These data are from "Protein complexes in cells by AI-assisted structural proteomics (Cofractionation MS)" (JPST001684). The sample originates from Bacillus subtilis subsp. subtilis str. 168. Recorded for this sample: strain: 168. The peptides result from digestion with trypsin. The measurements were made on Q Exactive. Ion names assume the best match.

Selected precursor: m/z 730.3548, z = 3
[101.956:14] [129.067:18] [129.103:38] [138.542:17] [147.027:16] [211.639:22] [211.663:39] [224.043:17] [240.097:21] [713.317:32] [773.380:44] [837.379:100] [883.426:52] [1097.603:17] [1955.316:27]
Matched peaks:
mz,ion
837.379,y7
713.317,b6
883.426,b8
773.380,y7-CH4SO
Sequences that fit:
* RPNTDELGLEQVGIEM[Oxidation]TDR: 60%